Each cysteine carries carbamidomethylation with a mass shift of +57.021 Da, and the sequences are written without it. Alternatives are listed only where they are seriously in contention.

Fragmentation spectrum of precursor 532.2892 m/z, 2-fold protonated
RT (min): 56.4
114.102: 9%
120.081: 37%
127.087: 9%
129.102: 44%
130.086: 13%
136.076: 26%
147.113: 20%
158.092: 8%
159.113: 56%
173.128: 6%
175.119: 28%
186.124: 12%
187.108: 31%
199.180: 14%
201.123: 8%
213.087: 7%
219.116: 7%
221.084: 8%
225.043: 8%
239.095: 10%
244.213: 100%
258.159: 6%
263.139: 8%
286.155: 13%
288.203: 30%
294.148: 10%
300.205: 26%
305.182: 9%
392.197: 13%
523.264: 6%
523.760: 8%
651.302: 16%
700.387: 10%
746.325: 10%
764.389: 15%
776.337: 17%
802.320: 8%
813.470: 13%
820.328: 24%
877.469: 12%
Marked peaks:
147.113,y1 +K
294.148,y2 +M(ox)
651.302,y5 +EDI
764.389,y6 +L
877.469,y7 +L
187.108,b2 +SV
129.102,y1-H2O
130.086,y1-NH3
700.387,y6-CH4SO
813.470,y7-CH4SO
159.113,a2
ID: SVLLEDIM(ox)K - very high, 99%
Error: +0.7 ppm
Matched intensity: 34%
Protein's organism: Entamoeba histolytica
Residues whose order the peaks leave open: S1-V2, E5-I7

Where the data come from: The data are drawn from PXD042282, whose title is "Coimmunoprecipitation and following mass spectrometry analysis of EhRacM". Organism: Entamoeba histolytica HM-1:IMSS. The proteins were cleaved with trypsin. Measured on Orbitrap Fusion Lumos.